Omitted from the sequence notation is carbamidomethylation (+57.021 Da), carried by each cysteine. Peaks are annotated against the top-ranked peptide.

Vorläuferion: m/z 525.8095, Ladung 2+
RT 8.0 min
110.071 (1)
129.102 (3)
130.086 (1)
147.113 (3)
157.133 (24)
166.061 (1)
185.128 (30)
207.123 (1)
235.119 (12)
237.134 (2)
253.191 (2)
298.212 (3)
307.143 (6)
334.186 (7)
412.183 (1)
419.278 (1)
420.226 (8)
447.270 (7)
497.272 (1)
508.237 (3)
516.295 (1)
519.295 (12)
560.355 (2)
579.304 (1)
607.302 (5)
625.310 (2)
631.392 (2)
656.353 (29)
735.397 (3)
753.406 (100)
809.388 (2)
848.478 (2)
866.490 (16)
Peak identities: 110.07: imm. H | 129.10: y1-H2O | 130.09: y1-NH3 | 147.11: y1 | 157.13: a2 | 185.13: b2 | 207.12: int PH-CO | 235.12: int PH | 237.13: int HV | 298.21: b3 | 307.14: y2 | 334.19: int PHV | 420.23: y3 | 447.27: int LPHV | 519.30: y4 | 607.30: int PHVLC | 631.39: b6 | 656.35: y5 | 753.41: y6 | 866.49: y7
Suggested sequence: ALLPHVLCK - 0.99
Mods: only the fixed ones; Molecular formula: C48H83N13O11S; Theoretical neutral mass: 1049.6056 Da; Mass error: -1.1 ppm; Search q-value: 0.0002; Observed mass: 1049.604 Da; Residues the ladder does not order: A1-L2

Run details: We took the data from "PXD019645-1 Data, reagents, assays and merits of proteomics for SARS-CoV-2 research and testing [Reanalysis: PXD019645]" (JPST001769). Proteins were subjected to digestion with trypsin. What were the spectra measured on? Orbitrap Fusion Lumos.